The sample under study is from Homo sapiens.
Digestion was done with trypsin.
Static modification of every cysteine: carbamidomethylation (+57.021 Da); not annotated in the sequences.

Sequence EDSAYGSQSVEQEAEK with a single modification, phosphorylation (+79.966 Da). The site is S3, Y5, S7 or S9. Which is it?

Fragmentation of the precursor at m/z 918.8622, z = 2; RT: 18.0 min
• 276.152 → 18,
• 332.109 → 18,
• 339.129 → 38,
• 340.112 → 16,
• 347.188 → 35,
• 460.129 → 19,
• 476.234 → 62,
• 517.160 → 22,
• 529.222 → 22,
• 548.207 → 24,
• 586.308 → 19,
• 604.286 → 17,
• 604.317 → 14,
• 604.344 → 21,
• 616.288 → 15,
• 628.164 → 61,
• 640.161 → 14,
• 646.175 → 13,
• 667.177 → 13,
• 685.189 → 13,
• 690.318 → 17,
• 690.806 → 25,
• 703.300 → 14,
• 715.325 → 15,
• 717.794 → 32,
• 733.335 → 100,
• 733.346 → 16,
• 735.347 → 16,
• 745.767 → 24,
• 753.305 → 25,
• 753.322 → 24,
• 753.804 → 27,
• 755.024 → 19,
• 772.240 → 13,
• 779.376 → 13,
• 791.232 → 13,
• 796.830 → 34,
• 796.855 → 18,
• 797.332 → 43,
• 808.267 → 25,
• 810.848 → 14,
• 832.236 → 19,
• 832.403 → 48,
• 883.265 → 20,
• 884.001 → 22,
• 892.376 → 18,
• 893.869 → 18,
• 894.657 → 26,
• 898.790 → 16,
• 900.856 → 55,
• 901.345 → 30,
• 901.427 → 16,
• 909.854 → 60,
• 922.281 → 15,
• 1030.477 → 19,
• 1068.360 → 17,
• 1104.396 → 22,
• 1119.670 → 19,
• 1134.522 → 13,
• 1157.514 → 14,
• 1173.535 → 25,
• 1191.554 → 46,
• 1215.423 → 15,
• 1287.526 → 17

The site of modification is Y5; the peptide is EDSAY(+79.97)GSQSVEQEAEK. When tested against b3 at 332.109, y12^2 at 717.794 and y13^2 at 753.305, the placement at Y5 holds and the placement at S3 does not. Evidence: b5 at 646.175, y10 at 1134.522 and y11 at 1191.554. Fits Y5. Does not fit S7. A fit to b5 at 646.175, y10 at 1134.522 and y11 at 1191.554 is obtained with Y5 and not with S9.

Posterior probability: 98%
Identified fragments:
276.152 → y2
332.109 → b3
347.188 → y3
476.234 → y4
604.286 → y5
628.164 → b5-18
646.175 → b5
685.189 → b6-18
715.325 → y6-18
717.794 → y12^2
733.335 → y6
753.305 → y13^2
753.804 → y13^2 iso1
796.830 → y14^2
797.332 → y14^2 iso1
832.403 → y7
901.427 → y8-18
909.854 → p-18^2
1030.477 → y9-17
1104.396 → b10
1134.522 → y10
1173.535 → y11-18
1191.554 → y11
1215.423 → b11-18